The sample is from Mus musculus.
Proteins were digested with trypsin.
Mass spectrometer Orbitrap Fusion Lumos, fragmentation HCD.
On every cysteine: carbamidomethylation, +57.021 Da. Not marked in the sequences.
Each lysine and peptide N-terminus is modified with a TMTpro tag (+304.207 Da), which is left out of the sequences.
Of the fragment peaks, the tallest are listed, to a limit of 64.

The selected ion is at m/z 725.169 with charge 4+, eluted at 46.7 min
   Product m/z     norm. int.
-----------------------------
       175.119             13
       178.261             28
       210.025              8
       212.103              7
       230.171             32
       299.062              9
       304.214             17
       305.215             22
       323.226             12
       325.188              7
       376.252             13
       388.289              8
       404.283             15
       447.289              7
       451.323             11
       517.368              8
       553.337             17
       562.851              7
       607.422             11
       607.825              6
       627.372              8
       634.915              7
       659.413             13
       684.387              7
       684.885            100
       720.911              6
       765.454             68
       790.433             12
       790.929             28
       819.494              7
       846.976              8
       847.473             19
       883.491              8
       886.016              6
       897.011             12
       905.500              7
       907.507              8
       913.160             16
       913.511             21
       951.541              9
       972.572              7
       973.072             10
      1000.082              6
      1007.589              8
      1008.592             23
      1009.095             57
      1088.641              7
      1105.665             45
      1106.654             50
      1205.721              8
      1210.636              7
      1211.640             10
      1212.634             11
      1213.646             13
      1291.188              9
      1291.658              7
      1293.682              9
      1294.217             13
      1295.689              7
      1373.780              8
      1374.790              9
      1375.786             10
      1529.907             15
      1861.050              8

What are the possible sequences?
AASGTKEDPN(+0.98)LVPSISNKR (confidence 85%); alternatively AASGTKEDPNLVPSISN(+0.98)KR (confidence 5%)
The fragments leave the site open.

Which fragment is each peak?
- 684.885: b8(2+)
- 765.454: y11(2+)
- 1105.665: y7
- 790.929: b10(2+)
- 305.215: cleaved tag
- 847.473: b11(2+)
- 553.337: y7(2+)
- 304.214: y2(2+)
- 1529.907: y11
- 175.119: y1
- 659.413: y9(2+)
- 376.252: b1
- 607.422: y2
- 627.372: b7(2+)
- 447.289: b2
- 1088.641: y7-NH3
- 562.851: b6(2+)
- 720.911: p-NH3(4+)

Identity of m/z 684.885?
What appears at m/z 684.885 is b8(2+), namely the first 8 residues (AASGTKED), charge 2+.

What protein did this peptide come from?
Cytochrome c oxidase subunit 5B, mitochondrial (Cox5b, P19536), residues 68 to 86 (shared; other genes: 1).

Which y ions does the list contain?
y1, y2, y7, y9 and y11.